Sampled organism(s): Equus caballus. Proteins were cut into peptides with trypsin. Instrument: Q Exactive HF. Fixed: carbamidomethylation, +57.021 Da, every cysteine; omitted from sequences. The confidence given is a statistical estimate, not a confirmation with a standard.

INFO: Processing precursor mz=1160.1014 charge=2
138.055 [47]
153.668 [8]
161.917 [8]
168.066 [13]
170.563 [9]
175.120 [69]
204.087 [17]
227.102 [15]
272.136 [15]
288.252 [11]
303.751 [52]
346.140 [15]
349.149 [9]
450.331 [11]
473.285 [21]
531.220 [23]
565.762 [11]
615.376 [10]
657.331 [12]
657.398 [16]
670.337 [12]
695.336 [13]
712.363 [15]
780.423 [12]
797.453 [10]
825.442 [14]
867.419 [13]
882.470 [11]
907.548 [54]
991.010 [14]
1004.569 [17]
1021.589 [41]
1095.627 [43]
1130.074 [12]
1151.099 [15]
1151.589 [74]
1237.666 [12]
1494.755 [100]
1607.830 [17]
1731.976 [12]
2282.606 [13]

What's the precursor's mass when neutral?
2318.188 Da, i.e. (m/z − 1.00728) × 2.

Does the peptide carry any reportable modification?
None.

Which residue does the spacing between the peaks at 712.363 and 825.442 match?
The gap is 113.079, which matches leucine or isoleucine (L/I), residue mass 113.084.

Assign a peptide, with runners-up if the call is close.
LPESERLPCSENHLALALNR (confidence 99%)

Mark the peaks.
175.12 = y1; 227.10 = int PE; 272.14 = y2-NH3; 473.29 = y4; 657.40 = y6; 695.34 = b6-NH3; 712.36 = b6; 797.45 = a7; 825.44 = b7; 867.42 = b15 2+; 882.47 = y15 2+; 907.55 = y8; 1004.57 = y9-NH3; 1021.59 = y9; 1151.10 = p-H2O 2+; 1151.59 = p-NH3 2+; 1237.67 = y11; 1494.76 = y13; 1607.83 = y14

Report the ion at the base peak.
m/z 1494.755 = y13; the last 13 residues (PCSENHLALALNR), charge 1+.

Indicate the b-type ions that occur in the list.
b6, b7 and b15.

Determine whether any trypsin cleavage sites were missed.
n = 1; after R6.

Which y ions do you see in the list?
y1, y4, y6, y8, y9, y11, y13, y14 and y15.